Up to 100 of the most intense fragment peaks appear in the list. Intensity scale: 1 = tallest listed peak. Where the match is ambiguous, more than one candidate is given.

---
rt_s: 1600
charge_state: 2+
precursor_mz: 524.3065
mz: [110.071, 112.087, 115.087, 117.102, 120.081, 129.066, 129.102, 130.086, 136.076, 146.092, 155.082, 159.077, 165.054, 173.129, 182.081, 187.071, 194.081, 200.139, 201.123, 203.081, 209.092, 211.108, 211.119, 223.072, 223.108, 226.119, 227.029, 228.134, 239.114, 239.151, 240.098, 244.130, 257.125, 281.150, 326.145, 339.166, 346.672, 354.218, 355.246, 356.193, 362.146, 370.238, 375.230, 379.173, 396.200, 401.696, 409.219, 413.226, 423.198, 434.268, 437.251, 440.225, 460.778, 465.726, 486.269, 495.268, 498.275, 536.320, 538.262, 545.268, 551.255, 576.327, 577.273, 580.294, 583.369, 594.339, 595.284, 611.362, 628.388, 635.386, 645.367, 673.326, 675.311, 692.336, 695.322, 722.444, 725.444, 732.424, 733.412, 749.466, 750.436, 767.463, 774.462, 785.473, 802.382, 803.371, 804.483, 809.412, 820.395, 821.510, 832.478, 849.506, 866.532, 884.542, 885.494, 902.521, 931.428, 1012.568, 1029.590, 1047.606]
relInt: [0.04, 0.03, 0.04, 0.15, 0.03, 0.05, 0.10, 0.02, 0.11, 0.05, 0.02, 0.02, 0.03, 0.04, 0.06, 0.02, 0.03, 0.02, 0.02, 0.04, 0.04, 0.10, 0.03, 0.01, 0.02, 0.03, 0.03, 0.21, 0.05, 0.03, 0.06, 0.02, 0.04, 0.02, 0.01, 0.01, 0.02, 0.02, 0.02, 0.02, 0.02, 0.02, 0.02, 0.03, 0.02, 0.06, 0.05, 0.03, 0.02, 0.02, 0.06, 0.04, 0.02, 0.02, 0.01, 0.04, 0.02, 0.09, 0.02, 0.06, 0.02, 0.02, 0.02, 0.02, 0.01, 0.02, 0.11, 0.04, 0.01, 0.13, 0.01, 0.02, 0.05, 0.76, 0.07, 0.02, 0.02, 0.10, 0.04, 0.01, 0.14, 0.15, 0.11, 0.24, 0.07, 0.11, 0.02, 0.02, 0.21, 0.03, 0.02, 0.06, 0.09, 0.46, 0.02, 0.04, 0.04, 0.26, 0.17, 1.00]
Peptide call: QQRVVRVY, high
Elemental formula: C46H78N16O12
Calculated mass: 1046.5985 Da
Matched intensity: 34%
Bonds covered: 6 of 7
From protein: Transmembrane protein 161A (TMEM161A, Q9NX61)
Protein positions: 361-368
Species: Homo sapiens
Observed mass: 1046.598 Da
Peak identities: 112.087: imm. R-17, 136.076: imm. Y, 182.081: y1, 239.114: b2-18, 240.098: b2-17, 257.125: b2, 281.150: y2, 375.230: b6-18^2, 396.200: b3-17, 413.226: b3, 437.251: y3, 495.268: b4-17, 536.320: y4, 583.369: a5, 594.339: b5-17, 611.362: b5, 635.386: y5, 750.436: b6-17, 767.463: b6, 774.462: y6-17, 849.506: b7-17, 866.532: b7, 902.521: y7-17, 1047.606: prec

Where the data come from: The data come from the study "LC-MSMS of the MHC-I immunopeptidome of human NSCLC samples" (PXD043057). The material is from Homo sapiens. Recorded for this sample: material: lung tumor tissue; clinical group: non-small cell lung carcinoma; extract: MHC class I immunoprecipitation (W6/32), eluted peptides. No protease was used to prepare these peptides. The mass spectrometer was orbitrap.